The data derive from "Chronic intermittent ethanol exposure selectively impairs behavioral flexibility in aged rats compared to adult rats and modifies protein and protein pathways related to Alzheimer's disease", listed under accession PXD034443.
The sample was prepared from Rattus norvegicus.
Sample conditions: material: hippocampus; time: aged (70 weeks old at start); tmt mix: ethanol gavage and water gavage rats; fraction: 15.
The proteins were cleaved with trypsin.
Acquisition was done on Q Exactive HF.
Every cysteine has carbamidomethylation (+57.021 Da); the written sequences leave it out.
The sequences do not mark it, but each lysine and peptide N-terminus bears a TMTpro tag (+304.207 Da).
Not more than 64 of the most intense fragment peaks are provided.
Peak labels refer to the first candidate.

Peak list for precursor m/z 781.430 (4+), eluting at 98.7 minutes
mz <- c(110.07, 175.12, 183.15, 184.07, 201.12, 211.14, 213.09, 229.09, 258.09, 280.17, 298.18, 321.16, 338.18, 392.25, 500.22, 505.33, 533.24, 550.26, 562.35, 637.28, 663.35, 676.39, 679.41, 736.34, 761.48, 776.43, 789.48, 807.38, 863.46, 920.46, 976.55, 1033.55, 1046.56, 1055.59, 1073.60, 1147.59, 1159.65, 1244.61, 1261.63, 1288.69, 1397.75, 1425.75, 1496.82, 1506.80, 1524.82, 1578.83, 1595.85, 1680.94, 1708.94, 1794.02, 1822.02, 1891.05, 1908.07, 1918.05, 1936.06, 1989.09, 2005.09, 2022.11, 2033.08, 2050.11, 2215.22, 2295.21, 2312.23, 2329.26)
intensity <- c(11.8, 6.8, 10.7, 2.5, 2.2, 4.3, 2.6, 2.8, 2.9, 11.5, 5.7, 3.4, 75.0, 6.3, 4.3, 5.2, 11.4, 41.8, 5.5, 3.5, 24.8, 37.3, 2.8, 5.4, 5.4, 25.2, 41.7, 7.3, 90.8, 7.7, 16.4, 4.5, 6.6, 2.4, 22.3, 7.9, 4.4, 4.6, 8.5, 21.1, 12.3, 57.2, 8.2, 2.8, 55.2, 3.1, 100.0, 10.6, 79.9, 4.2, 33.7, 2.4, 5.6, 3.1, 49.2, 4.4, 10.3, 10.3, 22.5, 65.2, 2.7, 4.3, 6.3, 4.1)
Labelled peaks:
175.12 → y1+ +R
338.18 → y2+ +Y
550.26 → y4+ +PD
663.35 → y5+ +I
776.43 → y6+ +I
863.46 → y7+ +S
976.55 → y8+ +L
1073.60 → y9+ +P
392.25 → b1+ +S
505.33 → b2+ +I
562.35 → b3+ +G
676.39 → b4+ +N
789.48 → b5+ +L
1046.56 → b7+ +PC
1159.65 → b8+ +L
1288.69 → b9+ +E
1425.75 → b10+ +H
1524.82 → b11+ +V
1595.85 → b12+ +A
1708.94 → b13+ +L
1822.02 → b14+ +L
1936.06 → b15+ +N
2050.11 → b16+ +N
321.16 → y2-NH3+
533.24 → y4-NH3+
1055.59 → y9-H2O+
1397.75 → y12-NH3+
1680.94 → y15-NH3+
1506.80 → b11-H2O+
1578.83 → b12-NH3+
1918.05 → b15-H2O+
2033.08 → b16-NH3+
2329.26 → b19-H2O+
761.48 → a5+
1496.82 → a11+
1794.02 → a14+
1908.07 → a15+
2022.11 → a16+
183.15 → internal LP-CO
201.12 → internal LS
211.14 → internal LP
213.09 → internal PD
229.09 → internal NN
258.09 → internal PC
280.17 → internal PLS-H2O
298.18 → internal PLS
500.22 → internal PCLE
637.28 → internal PCLEH
736.34 → internal PCLEHV
110.07 → imm(H)
Candidate: SIGNLPCLEHVALLNNPLSIIPDYR (high, 99%)
PTMs: only the fixed ones | Intensity explained: 93% | Bond coverage: 22 of 24 | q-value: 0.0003